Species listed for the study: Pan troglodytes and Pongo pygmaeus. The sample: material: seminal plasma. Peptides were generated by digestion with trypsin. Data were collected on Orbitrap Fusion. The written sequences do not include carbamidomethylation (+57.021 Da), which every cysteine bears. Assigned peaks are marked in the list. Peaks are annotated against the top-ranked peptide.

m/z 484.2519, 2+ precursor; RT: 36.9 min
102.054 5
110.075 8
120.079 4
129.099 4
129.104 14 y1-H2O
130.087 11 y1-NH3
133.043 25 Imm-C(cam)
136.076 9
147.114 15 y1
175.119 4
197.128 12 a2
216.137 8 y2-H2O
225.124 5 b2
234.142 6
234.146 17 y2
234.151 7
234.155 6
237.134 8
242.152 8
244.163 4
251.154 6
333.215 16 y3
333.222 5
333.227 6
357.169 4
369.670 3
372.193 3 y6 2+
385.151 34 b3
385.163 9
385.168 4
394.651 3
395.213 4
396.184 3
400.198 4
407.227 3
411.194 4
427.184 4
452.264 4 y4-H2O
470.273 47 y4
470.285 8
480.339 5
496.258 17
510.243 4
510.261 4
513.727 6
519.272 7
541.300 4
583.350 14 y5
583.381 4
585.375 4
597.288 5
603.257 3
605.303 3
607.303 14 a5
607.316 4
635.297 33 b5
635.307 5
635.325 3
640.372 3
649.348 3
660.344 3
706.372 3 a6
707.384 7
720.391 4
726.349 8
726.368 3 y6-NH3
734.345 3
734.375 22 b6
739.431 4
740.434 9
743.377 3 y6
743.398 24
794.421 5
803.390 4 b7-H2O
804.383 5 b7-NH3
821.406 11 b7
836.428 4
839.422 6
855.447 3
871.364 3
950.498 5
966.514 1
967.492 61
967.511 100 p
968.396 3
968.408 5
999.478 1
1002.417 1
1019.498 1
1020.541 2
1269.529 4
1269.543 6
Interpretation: [-17.0265]-QLCLHVSK
Confidence: firm, 99%
Molecular formula: C42H70N12O12S; Precursor mass error: -6.6 ppm; Explained intensity: 51%; Bonds covered: 6 of 7; Protein: Polypeptide N-acetylgalactosaminyltransferase (GALNT6, K6ZCD8); Organism: Pan troglodytes; Stretches of unproven order: Q1-L2